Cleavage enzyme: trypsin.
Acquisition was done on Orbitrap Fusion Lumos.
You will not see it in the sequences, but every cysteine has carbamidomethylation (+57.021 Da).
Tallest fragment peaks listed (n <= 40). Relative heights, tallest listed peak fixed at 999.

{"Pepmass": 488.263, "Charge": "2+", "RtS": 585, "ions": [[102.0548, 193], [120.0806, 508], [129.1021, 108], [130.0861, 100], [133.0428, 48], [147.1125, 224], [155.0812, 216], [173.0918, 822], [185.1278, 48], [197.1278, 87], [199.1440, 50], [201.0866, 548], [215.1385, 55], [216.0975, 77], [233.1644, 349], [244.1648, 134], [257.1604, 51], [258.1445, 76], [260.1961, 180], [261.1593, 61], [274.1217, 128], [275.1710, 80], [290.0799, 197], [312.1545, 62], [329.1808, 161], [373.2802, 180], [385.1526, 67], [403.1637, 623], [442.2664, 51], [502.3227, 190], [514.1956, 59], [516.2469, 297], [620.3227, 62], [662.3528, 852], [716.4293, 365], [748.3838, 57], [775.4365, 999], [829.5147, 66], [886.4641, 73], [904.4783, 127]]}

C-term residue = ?
K, that is, lysine.

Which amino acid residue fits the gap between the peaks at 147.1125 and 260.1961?
The residue matching the gap of 113.0836 is leucine or isoleucine (L/I), residue mass 113.0841.

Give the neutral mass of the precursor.
By the relation M = (m/z − 1.00728) × 2, M is 974.511 Da.

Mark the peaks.
147.11,y1 +K
260.20,y2 +L
373.28,y3 +L
502.32,y4 +E
662.35,y5 +C
775.44,y6 +I
904.48,y7 +E
201.09,b2 +AE
129.10,y1-H2O
130.09,y1-NH3
886.46,y7-H2O
173.09,a2
274.12,internal-IC
290.08,internal-CE
385.15,internal-EIC-H2O
403.16,internal-EIC
516.25,internal-ICEL
102.05,Imm-E
133.04,Imm-C(cam)

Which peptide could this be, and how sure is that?
AEICELLK (prob. 99%)

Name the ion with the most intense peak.
m/z 775.4365 is assigned as y6, that is, the last 6 residues (ICELLK), charge 1+.

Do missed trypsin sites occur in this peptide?
It has none.

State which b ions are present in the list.
b2.